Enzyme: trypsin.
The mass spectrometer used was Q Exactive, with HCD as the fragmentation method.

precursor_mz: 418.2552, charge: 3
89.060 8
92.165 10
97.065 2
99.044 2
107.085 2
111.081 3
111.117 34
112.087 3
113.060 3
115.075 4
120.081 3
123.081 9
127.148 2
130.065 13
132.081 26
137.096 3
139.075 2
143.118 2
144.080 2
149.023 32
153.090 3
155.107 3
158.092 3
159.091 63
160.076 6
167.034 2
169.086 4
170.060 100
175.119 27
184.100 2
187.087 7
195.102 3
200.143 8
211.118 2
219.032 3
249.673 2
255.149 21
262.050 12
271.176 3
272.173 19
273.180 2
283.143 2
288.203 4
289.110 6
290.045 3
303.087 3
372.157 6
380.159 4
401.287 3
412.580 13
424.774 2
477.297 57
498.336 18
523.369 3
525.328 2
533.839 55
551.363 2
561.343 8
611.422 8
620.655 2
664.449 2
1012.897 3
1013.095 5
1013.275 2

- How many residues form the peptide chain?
  Residues: 10.

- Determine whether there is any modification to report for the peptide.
  No, nothing to report.

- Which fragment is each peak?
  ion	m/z
immonium R-NH3	112.09
y1-NH3	158.09
immonium W	159.09
y1	175.12
y4^2+	249.67
y2-NH3	271.18
a2	272.17
y2	288.20
y3	401.29
precursor-NH3^3+	412.58
y8^2+	477.30
y4	498.34
y9-NH3^2+	525.33
y9^2+	533.84
y5	611.42

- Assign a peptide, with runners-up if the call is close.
  WLDARLPIIR, 99%

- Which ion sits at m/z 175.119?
  The annotation at m/z 175.119 is y1, which stands for the last residue (R), charge 1+.

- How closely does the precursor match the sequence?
  The m/z calculates to 418.2557, so the error is -1.1 ppm.

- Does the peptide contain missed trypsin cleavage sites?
  After R5; 1 in total.